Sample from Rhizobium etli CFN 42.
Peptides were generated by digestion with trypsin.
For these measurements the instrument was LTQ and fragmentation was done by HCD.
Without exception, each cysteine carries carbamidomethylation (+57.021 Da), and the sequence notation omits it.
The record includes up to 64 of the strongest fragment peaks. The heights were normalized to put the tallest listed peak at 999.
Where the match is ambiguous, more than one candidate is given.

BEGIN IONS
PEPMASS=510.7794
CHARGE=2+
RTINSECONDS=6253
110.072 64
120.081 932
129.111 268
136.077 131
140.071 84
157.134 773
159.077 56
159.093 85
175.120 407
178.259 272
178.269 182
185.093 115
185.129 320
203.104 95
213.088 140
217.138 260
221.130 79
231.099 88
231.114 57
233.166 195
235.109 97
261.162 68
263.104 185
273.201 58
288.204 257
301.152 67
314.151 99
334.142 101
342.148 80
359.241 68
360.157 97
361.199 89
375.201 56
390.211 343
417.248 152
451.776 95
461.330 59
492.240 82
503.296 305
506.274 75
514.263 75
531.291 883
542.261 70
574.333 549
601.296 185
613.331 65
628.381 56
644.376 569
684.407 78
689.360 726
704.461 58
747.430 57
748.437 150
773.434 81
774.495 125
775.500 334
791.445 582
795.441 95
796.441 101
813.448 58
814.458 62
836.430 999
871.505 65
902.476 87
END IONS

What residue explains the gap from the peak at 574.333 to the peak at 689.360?
Peak-to-peak difference 115.027; matches aspartate (D), residue mass 115.027.

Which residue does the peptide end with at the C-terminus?
Residue: arginine (R).

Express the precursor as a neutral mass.
It is 1019.544 Da, since (m/z − 1.00728) × 2 gives that value.

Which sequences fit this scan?
ALFDAISQR - confident

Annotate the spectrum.
y1 175.12
y3 390.21
y4 503.30
y5 574.33
y6 689.36
y7 836.43
b2 185.13
b6-H2O 613.33
a2 157.13
int. LF-CO 233.17
int. FD-CO 235.11
int. LF 261.16
int. FD 263.10
int. FDA 334.14
imm(F) 120.08

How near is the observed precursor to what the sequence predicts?
Referenced to the computed m/z of 510.7773, the error is +4.2 ppm.

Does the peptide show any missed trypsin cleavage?
No.